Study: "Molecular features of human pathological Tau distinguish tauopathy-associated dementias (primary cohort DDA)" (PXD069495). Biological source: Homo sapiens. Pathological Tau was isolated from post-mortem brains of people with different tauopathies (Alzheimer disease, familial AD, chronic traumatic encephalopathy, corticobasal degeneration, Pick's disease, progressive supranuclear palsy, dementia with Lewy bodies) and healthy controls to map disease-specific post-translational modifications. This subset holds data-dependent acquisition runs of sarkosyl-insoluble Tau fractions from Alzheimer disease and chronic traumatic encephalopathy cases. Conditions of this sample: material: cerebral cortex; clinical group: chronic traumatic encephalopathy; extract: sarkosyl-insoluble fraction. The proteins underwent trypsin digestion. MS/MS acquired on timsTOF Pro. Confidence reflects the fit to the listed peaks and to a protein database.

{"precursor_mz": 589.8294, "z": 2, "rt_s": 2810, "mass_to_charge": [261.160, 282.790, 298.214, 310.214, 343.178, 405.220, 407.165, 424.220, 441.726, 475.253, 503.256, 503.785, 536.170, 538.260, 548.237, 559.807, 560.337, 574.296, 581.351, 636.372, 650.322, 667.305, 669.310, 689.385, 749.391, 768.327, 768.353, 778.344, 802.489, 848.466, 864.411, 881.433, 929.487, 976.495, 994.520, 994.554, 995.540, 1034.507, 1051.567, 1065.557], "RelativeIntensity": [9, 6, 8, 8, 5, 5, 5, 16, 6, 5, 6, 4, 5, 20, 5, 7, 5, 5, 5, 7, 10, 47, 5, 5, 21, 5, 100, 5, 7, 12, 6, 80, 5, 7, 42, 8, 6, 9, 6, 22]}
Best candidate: IAILTENYGGK [99%]
Formula: C53H87N13O17
Calculated monoisotopic mass: 1177.6343 Da
Cleavages seen: 8 of 10
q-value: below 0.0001
From protein: Threonine--tRNA ligase 1, cytoplasmic (TARS1, P26639)
Species: Homo sapiens
Precursor neutral mass: 1177.644 Da
Stretches of unproven order: G9-K11
Peaks accounted for: {"768.353": "y7", "881.433": "y8", "667.305": "y6", "994.520": "y9", "1065.557": "y10", "538.260": "y5", "424.220": "y4", "261.160": "y3", "298.214": "b3", "864.411": "y8-NH3"}